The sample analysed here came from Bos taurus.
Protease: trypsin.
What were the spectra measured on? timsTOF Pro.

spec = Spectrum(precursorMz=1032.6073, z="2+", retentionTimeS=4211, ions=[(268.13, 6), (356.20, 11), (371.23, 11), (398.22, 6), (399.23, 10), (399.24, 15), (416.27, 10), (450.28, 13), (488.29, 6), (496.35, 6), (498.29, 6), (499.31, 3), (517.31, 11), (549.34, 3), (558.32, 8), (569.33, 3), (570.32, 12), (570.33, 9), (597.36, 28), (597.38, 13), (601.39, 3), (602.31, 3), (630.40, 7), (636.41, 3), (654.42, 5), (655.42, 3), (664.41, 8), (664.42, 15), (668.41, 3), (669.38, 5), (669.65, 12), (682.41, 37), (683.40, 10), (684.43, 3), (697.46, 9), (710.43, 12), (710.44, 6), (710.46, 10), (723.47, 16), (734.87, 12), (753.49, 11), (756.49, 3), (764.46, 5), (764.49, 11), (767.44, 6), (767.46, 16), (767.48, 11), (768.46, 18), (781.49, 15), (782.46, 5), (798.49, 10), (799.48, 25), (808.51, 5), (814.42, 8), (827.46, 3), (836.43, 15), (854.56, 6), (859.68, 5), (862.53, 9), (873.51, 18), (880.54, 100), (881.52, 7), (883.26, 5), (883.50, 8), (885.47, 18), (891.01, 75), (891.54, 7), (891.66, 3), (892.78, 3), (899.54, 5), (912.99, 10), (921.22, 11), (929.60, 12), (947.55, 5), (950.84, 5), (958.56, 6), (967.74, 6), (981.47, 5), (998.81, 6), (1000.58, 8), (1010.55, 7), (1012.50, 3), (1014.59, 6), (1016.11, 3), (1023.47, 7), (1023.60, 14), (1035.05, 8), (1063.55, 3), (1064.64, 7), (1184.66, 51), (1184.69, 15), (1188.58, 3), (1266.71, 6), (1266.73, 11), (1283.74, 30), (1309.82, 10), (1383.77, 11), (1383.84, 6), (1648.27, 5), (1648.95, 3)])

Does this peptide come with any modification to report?
No, nothing to report.

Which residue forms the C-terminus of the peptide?
Arginine (R)

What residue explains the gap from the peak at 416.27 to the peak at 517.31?
Observed difference: 101.04. Matching residue: threonine (T). Residue mass: 101.05.

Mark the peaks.
b9 (880.54) | y17++ (891.01) | y11 (1184.66) | b7 (682.41) | y12 (1283.74) | internal-PSTIVV (597.36) | y3-NH3 (399.24) | b8 (781.49) | prec-H2O++ (1023.60) | b5-H2O (450.28) | a8 (753.49) | b13 (1266.73) | y4 (517.31) | y3 (416.27) | internal-IPST (399.23) | y7 (798.49) | b9-H2O (862.53) | b7-H2O (664.41) | y9 (1000.58) | y8-H2O (881.52) | b11 (1064.64) | y5 (630.40) | internal-PSTIV (498.29) | y12-NH3 (1266.71) | y8 (899.54) | y18++ (947.55) | a7 (654.42) | b17 (1648.95) | b6 (569.33)

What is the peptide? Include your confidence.
LGIPSTIVVPSTTPALTIQR
Posterior probability: 0.99

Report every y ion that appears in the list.
y3, y4, y5, y7, y8, y9, y11, y12, y17 and y18.

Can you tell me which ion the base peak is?
m/z 880.54 represents b9, namely the first 9 residues (LGIPSTIVV), charge 1+.

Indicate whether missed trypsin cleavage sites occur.
Zero missed sites.

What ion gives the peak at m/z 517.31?
m/z 517.31 is y4: the last 4 residues (TIQR), charge 1+.